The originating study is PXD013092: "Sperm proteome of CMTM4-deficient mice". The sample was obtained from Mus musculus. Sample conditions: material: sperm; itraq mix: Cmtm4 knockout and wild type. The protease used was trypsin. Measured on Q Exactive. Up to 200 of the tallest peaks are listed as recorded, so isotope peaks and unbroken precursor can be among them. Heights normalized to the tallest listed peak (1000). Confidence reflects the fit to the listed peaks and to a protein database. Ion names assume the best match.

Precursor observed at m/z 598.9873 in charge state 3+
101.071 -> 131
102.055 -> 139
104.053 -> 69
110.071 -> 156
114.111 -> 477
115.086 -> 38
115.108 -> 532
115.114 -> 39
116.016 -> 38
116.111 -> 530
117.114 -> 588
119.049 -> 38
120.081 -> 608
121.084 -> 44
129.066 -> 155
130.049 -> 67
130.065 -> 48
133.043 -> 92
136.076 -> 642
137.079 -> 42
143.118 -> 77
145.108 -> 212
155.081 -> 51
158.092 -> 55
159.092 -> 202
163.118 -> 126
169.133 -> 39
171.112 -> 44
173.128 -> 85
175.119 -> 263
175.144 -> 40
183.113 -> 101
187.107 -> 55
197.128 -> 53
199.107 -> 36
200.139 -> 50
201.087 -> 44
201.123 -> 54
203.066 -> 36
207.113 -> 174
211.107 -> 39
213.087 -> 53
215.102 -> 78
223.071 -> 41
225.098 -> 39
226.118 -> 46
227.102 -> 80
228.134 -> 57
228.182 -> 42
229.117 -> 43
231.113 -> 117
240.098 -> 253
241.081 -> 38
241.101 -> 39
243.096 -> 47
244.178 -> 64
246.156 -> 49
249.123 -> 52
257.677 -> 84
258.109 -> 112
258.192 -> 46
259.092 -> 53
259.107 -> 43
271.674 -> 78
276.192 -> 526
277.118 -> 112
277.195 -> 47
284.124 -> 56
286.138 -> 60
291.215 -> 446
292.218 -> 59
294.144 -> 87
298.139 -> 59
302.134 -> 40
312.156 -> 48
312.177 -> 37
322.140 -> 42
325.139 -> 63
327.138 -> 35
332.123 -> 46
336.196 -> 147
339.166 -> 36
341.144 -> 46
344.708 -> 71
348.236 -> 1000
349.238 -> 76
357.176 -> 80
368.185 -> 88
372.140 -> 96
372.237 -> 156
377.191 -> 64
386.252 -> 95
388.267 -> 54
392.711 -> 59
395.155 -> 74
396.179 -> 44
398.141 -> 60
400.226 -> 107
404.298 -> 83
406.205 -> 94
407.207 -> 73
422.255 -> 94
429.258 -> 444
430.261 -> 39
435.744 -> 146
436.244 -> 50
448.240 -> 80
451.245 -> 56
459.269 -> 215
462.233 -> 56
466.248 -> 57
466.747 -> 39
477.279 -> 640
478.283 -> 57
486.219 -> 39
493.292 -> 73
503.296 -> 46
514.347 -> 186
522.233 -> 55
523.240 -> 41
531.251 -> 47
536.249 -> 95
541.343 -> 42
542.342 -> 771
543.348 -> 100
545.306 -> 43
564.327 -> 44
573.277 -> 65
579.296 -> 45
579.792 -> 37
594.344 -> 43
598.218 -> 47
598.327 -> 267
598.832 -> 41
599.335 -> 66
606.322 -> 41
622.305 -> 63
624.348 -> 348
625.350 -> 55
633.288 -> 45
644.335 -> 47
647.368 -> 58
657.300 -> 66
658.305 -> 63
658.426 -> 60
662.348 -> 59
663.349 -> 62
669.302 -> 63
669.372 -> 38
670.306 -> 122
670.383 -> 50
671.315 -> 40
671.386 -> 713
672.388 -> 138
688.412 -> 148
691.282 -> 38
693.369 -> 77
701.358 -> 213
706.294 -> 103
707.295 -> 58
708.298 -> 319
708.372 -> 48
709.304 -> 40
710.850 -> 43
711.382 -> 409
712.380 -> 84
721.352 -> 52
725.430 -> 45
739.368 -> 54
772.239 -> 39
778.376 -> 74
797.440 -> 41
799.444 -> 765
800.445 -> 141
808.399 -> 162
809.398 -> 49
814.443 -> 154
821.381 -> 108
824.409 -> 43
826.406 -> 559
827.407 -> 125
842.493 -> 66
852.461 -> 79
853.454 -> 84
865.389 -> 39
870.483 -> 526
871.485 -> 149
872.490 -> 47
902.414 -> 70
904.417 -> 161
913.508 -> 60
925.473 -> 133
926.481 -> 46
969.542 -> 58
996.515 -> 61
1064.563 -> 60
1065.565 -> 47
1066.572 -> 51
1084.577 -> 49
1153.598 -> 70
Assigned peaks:
y1 +K[iTRAQ4plex]: 291.215
y2 +G: 348.236
y3 +E: 477.279
y4 +F: 624.348
y5 +S: 711.382
y6 +D: 826.406
y7 +V: 925.473
y8 +A: 996.515
b1 +[iTRAQ4plex]-V: 244.178
b2 +Q: 372.237
b3 +G: 429.258
b4 +L: 542.342
b5 +E: 671.386
b6 +Q: 799.444
b7 +A: 870.483
b8 +V: 969.542
b9 +D: 1084.577
y3-H2O: 459.269
y5-H2O: 693.369
y6-H2O: 808.399
b7-NH3: 853.454
b9-H2O: 1066.572
b10-H2O: 1153.598
a4: 514.347
internal GL-CO: 143.118
internal GL: 171.112
internal VD-CO: 187.107
internal DS: 203.066
internal VD: 215.102
internal EQ-H2O: 240.098
internal FE-CO: 249.123
internal EQ: 258.109
internal FE-H2O: 259.107
internal FE: 277.118
internal VDS-H2O: 284.124
internal AVD: 286.138
internal VDS: 302.134
Q immonium: 101.071
E immonium: 102.055
F immonium: 120.081
cleaved tag: 145.108
tag reporter: 114.111
tag reporter: 115.108
tag reporter: 115.114
tag reporter: 116.111
tag reporter: 117.114
F immonium 13C: 121.084
internal EQ-H2O 13C: 241.101
y1 13C: 292.218
y2 13C: 349.238
b3 13C: 430.261
y3 13C: 478.283
b4 13C: 543.348
y4 13C: 625.350
b5 13C: 672.388
y5 13C: 712.380
b6 13C: 800.445
y6-H2O 13C: 809.398
y6 13C: 827.407
b7 13C: 871.485
b7 13C2: 872.490
y7 13C: 926.481
Sequence: [iTRAQ4plex]-VQGLEQAVDSFEGK[iTRAQ4plex] (0.99)
Modifications: an iTRAQ 4-plex tag on the N-terminus and an iTRAQ 4-plex tag on K14
Formula: C73[13C]6H127N19[15N]2O26
Calculated monoisotopic mass: 1793.9403 Da
Neutral mass: 1793.940 Da